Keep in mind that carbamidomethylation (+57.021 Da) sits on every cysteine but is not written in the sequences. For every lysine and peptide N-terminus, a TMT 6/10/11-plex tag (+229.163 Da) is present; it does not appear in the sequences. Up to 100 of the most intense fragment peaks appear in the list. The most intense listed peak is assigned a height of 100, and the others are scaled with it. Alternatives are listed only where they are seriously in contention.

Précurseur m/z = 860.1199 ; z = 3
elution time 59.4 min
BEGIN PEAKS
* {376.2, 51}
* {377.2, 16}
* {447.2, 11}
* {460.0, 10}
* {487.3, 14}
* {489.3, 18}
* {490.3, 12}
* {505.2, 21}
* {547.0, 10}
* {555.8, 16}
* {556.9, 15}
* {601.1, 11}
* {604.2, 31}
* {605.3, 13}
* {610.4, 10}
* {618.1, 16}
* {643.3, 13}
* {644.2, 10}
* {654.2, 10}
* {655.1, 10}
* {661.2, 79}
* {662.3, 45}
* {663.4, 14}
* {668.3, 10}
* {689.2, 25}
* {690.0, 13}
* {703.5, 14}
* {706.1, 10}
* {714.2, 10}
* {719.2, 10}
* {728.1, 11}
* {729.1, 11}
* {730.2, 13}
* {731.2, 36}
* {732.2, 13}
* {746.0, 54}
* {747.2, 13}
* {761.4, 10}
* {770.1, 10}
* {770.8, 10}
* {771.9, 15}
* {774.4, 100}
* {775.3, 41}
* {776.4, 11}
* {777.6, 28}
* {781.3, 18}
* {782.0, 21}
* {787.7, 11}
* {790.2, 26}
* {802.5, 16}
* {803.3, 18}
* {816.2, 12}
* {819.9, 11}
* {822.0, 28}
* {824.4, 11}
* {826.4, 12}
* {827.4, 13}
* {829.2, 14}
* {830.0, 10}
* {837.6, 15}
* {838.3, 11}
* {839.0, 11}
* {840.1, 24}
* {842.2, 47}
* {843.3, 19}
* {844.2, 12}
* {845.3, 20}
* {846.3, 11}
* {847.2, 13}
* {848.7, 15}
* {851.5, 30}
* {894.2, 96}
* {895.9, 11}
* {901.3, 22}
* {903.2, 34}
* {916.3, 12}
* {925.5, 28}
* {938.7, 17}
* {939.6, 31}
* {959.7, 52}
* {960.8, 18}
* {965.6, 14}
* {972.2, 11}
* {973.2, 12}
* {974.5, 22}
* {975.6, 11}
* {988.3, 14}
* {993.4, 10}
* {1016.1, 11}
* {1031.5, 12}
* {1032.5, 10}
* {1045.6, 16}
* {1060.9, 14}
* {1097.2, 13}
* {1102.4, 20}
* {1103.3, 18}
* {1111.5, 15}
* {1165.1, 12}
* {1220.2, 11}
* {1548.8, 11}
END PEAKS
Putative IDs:
  EDEMEENLTQVGSILGN(deam)LK [0.85]
Calculated monoisotopic mass: 2577.3249 Da
Explained intensity: 27%
Cleavages seen: 7 of 18
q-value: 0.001
Neutral mass: 2577.338 Da
Stretches of unproven order: E1-V11, S13-I14
What each peak is:
y1 +K	376.2
y2 +L	489.3
y3 +N(deam)	604.2
y5 +LG	774.4
y7 +SI	974.5
y8 +G	1031.5
b14++	903.2
b15++ +L	959.7
b17++ +GN(deam)	1045.6
y4-H2O	643.3
b5-H2O	845.3
y4 or b9++	661.2
y1 M+1	377.2
y3 M+1	605.3
y5 M+1	775.3
y7 M+1	975.6

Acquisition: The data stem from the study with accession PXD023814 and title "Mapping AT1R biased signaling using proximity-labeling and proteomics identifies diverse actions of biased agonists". The material is from Homo sapiens. Peptides were produced with trypsin as the protease. Method used for fragmentation: CID. Expect fragment mass errors of up to 0.5 m/z.